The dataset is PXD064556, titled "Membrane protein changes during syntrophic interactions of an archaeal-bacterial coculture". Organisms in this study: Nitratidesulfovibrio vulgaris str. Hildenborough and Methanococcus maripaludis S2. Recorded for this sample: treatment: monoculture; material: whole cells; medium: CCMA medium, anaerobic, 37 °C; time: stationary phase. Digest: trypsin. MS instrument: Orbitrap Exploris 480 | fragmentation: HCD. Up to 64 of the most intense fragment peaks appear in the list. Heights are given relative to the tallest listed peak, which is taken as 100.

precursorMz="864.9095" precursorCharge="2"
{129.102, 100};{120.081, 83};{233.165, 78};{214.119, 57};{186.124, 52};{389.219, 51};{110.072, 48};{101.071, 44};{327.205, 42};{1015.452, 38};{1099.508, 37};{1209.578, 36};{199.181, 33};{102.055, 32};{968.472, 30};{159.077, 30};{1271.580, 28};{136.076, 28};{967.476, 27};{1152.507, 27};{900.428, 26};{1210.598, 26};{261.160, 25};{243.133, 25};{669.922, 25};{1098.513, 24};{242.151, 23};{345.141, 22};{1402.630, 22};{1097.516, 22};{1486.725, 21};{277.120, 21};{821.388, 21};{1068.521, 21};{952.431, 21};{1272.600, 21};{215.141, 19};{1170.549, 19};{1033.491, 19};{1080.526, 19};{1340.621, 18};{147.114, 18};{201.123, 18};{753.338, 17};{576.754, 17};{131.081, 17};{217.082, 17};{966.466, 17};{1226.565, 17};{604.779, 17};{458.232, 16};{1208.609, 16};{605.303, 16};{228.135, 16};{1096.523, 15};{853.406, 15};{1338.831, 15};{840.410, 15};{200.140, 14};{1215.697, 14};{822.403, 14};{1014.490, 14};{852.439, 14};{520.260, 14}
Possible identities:
#1 NVLMTAFMSEESLEK	strong
Formula: C74H121N17O26S2
Theoretical neutral mass: 1727.8110 Da
Precursor error: -3.8 ppm
Bond coverage: 9 of 14
Source protein: Phosphoribosyl-AMP cyclohydrolase (hisI, P62391)
Protein positions: 35-49
Neutral mass: 1727.804 Da
Ions assigned: 147.11 -> y1 | 605.30 -> y5 | 821.39 -> y7 | 952.43 -> y8 | 1099.51 -> y9 | 1170.55 -> y10 | 1271.58 -> y11 | 1402.63 -> y12 | 214.12 -> b2 | 327.21 -> b3 | 129.10 -> y1-H2O | 1152.51 -> y10-H2O | 186.12 -> a2 | 102.06 -> Imm-E | 120.08 -> Imm-F